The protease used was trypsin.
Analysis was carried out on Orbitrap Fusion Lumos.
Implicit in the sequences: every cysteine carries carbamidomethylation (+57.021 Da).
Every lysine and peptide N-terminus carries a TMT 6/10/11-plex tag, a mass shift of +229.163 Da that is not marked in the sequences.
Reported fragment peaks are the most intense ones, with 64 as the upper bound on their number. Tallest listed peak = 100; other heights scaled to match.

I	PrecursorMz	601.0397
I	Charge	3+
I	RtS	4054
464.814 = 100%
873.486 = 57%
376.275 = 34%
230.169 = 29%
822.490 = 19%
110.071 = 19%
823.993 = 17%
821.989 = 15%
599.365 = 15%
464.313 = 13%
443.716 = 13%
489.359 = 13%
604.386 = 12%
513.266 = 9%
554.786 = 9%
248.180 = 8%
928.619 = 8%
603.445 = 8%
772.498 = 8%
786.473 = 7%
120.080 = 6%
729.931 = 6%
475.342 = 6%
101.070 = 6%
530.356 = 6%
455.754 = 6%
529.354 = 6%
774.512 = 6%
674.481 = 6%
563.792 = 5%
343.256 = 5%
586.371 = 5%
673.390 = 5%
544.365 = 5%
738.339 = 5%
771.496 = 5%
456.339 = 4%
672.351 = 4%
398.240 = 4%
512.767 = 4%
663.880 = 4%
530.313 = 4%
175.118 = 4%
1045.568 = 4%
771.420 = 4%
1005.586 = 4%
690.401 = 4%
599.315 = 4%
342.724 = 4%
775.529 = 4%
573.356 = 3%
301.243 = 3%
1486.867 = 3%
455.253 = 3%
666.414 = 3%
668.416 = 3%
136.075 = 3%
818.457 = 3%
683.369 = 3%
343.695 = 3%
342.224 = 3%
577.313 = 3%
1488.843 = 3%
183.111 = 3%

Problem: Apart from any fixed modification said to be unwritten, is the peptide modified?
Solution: Yes, specifically deamidation on N7.

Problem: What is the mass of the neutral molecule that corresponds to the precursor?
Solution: Neutral mass: 1800.097 Da; formula: (m/z − 1.00728) × 3.

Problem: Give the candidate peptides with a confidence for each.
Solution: LLKDPGN(deam)EVK
P(correct): 98%

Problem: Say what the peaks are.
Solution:
y1 +K	376.275
y2 +V	475.342
y3 +E	604.386
y6 +PGN(deam)	873.486
y8(2+) +KD	673.390
y9(2+) +L	729.931
b1 +L	343.256
b2 +L	456.339
b4 +KD	928.619
b4(2+)	464.814
b7(2+) +PGN(deam)	599.365
b8(2+) +E	663.880
y3-H2O	586.371
intact tag	230.169